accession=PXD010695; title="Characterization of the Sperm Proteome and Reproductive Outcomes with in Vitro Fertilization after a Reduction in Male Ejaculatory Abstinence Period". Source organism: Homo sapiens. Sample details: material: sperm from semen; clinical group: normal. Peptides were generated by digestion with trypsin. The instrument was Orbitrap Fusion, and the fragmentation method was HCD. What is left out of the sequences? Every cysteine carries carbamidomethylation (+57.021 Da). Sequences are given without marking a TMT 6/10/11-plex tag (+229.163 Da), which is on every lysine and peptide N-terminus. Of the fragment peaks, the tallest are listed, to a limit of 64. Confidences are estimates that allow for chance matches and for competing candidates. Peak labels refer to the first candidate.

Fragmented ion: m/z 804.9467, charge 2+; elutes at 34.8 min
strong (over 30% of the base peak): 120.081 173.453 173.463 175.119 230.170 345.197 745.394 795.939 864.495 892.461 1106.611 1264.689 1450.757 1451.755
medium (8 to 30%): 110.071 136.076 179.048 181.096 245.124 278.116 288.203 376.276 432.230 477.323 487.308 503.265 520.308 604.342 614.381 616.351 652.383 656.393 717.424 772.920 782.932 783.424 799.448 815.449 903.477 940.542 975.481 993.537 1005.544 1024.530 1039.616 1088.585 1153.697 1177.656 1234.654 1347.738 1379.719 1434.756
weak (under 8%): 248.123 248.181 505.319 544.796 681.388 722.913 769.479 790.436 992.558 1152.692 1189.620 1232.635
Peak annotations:
120.081,imm F
175.119,y1
230.170,tag ion
245.124,y2-NH3
345.197,b1
432.230,b2
503.265,b3
604.342,y5
616.351,b4
717.424,y6
745.394,b5
795.939,p-H2O^2
864.495,y7
892.461,b6
993.537,y8
1005.544,b7
1088.585,b8-H2O
1177.656,y10
1234.654,b9
1264.689,y11
1347.738,b10
1434.756,b11
Rank 1: DSALEFLTQLSR
Assignment confidence: almost certain, 99%
Calculated mass: 1607.8722 Da | Bonds covered: 10 of 11 | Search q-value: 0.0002 | Protein match: Integrator complex assembly factor BRAT1 (BRAT1, Q6PJG6) | Protein positions: 518-529 | Precursor neutral mass: 1607.879 Da